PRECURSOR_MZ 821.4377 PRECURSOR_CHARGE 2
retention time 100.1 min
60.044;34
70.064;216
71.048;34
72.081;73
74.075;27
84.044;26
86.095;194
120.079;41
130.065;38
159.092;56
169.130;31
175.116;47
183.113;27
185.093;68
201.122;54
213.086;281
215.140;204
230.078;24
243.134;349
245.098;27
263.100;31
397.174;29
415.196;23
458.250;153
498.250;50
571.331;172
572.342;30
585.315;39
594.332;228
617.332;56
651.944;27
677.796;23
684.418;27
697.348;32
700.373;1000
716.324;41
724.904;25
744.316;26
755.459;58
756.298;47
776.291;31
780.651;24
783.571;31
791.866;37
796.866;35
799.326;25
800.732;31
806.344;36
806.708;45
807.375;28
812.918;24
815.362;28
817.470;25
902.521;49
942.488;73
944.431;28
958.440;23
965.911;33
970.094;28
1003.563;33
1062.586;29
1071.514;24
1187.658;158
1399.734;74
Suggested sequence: LEPDPSTFAILPWR [confident]
Modifications: none | Molecular formula: C78H116N18O21 | Theoretical neutral mass: 1640.8562 Da
What each peak is:
60.044;34 <imm. S>
70.064;216 <imm. P>
71.048;34 <n/a>
72.081;73 <n/a>
74.075;27 <n/a>
84.044;26 <imm. E-H2O>
86.095;194 <imm. L/I>
120.079;41 <imm. F>
130.065;38 <n/a>
159.092;56 <imm. W>
169.130;31 <n/a>
175.116;47 <y1>
183.113;27 <n/a>
185.093;68 <internal PS>
201.122;54 <n/a>
213.086;281 <internal PD>
215.140;204 <a2>
230.078;24 <n/a>
243.134;349 <b2>
245.098;27 <n/a>
263.100;31 <n/a>
397.174;29 <internal PDPS>
415.196;23 <n/a>
458.250;153 <y3>
498.250;50 <n/a>
571.331;172 <y4>
572.342;30 <n/a>
585.315;39 <n/a>
594.332;228 <y10++>
617.332;56 <internal PSTFAI>
651.944;27 <n/a>
677.796;23 <n/a>
684.418;27 <y5>
697.348;32 <n/a>
700.373;1000 <y12++>
716.324;41 <n/a>
724.904;25 <n/a>
744.316;26 <n/a>
755.459;58 <y6>
756.298;47 <n/a>
776.291;31 <n/a>
780.651;24 <n/a>
783.571;31 <n/a>
791.866;37 <n/a>
796.866;35 <n/a>
799.326;25 <n/a>
800.732;31 <n/a>
806.344;36 <n/a>
806.708;45 <n/a>
807.375;28 <n/a>
812.918;24 <prec-NH3++>
815.362;28 <n/a>
817.470;25 <n/a>
902.521;49 <y7>
942.488;73 <n/a>
944.431;28 <n/a>
958.440;23 <b9>
965.911;33 <n/a>
970.094;28 <n/a>
1003.563;33 <y8>
1062.586;29 <n/a>
1071.514;24 <n/a>
1187.658;158 <y10>
1399.734;74 <y12>

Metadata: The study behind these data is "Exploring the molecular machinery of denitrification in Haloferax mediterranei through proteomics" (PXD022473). The sample is from Haloferax mediterranei ATCC 33500. Experimental condition: strain: R-4 (ATCC 33500); material: membrane fraction (detergent micelles); genotype: wild type; treatment: anaerobic with 50 mM nitrate (denitrifying); time: 6 days anaerobic incubation; medium: 20% salt water with 0.5% yeast extract; extract: Triton X-100 solubilised membrane proteins; method: reversed-phase peptide LC, positive ESI QTOF, Auto MS/MS. Digestion was done with trypsin. Note that fragmentation was by CID.